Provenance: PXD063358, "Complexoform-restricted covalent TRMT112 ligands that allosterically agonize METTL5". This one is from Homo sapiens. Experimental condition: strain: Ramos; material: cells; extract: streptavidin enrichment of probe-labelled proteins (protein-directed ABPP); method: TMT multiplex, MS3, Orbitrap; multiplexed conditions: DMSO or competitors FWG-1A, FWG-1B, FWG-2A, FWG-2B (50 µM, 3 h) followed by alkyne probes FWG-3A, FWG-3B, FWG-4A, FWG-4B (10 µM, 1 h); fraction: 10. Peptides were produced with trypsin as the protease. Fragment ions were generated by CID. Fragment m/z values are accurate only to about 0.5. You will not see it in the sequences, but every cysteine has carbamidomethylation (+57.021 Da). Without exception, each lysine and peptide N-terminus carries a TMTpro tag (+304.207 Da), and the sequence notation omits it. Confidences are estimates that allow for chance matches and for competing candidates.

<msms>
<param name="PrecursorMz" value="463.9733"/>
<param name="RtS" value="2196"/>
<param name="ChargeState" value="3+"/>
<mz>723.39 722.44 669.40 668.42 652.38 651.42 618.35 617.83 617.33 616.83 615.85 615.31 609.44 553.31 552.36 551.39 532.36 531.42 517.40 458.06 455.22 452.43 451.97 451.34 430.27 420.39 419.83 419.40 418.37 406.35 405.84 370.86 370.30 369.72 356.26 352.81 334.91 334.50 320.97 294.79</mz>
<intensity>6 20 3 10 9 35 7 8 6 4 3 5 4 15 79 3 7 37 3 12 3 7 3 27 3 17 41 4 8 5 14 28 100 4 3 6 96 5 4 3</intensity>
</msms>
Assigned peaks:
b3++: 334.91
b4++: 370.30
b1: 418.37
b5++: 419.83
y5++: 430.27
y1: 451.34
prec-H2O+++: 458.06
b2: 531.42
b2 isotope: 532.36
y2: 552.36
y2 isotope: 553.31
y3: 651.42
y3 isotope: 652.38
b3: 668.42
b3 isotope: 669.40
y4: 722.44
y4 isotope: 723.39
Potential peptides:
* IIHAVTK | high, 99%
PTMs: only the fixed ones | Molecular formula: C52[13C]14H114N12[15N]4O15 | Calculated monoisotopic mass: 1388.9001 Da | Error: -1.4 ppm | Explained intensity: 77% | Source protein: Serine-protein kinase ATM (ATM, Q13315) | Protein positions: 190-196 | Species: Homo sapiens | Residues the ladder does not order: none